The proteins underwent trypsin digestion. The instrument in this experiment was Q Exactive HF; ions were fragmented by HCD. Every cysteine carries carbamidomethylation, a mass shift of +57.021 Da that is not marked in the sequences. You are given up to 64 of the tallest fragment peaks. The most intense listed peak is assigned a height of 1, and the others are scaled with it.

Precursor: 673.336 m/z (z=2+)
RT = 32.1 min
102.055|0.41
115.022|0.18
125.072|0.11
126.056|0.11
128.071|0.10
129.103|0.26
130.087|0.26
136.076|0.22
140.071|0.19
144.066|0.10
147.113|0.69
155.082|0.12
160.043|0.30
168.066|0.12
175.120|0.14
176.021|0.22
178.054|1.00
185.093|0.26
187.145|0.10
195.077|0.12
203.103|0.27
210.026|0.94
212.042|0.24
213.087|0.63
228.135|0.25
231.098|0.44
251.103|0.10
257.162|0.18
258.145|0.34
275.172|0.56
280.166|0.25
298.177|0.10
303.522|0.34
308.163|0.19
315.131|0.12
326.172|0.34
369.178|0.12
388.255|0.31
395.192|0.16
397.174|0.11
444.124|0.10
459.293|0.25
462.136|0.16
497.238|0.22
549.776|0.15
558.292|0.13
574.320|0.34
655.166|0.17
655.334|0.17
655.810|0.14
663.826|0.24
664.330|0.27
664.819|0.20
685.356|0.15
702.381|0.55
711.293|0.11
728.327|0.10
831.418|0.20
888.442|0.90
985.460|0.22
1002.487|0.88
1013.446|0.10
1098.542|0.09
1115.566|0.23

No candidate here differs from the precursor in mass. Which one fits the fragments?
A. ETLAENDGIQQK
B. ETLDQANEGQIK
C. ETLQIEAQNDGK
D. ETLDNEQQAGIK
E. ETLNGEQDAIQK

Result: E, ETLNGEQDAIQK.

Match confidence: secure
Matched peaks: 102.055 a1; 129.103 y1-18; 130.087 y1-17; 147.113 y1; 203.103 a2; 213.087 b2-18; 228.135 internal LN; 231.098 b2; 257.162 y2-18; 258.145 y2-17; 275.172 y2; 315.131 internal GEQ; 326.172 b3-18; 388.255 y3; 459.293 y4; 497.238 b5-18; 549.776 y10-17^2; 558.292 y10^2; 574.320 y5; 664.330 precursor-18^2; 664.819 precursor-17^2; 685.356 y6-17; 702.381 y6; 831.418 y7; 888.442 y8; 985.460 y9-17; 1002.487 y9; 1098.542 y10-17; 1115.566 y10